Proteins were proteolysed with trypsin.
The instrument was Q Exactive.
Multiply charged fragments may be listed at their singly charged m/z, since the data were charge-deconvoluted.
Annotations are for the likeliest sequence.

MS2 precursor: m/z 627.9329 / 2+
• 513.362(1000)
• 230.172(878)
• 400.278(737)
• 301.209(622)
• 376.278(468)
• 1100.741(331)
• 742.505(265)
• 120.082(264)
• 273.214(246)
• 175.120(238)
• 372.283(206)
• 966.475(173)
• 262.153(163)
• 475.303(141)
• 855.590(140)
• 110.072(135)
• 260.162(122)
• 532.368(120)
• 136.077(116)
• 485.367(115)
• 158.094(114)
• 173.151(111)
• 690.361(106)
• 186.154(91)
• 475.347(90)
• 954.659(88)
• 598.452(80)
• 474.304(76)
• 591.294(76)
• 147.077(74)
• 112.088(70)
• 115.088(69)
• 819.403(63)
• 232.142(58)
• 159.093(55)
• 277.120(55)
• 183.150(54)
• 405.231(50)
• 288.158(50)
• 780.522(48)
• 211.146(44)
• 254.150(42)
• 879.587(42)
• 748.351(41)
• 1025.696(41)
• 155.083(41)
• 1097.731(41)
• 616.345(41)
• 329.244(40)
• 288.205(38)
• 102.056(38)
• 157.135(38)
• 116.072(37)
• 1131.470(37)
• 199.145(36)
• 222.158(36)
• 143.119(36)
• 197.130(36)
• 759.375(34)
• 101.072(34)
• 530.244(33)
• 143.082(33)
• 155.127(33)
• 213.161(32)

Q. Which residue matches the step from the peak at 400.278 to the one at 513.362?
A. The gap is 113.084, which matches leucine or isoleucine (L/I), residue mass 113.084.

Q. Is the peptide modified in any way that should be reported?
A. Yes, a TMT 6/10/11-plex tag on the N-terminus and a TMT 6/10/11-plex tag on K8.

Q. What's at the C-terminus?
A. Lysine (K)

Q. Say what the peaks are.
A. 155.08 (int PG), 183.15 (int LP-CO), 211.15 (int LP), 213.16 (int VL), 230.17 (intact tag), 254.15 (int PGV), 273.21 (a1), 301.21 (b1), 372.28 (a2), 376.28 (y1), 400.28 (b2), 475.35 (y2), 485.37 (a3), 513.36 (b3), 532.37 (y3), 742.51 (y5), 780.52 (b6), 855.59 (y6), 879.59 (b7), 954.66 (y7)

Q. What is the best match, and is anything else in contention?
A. [TMT6plex]-AVLLPGVK[TMT6plex] - 0.98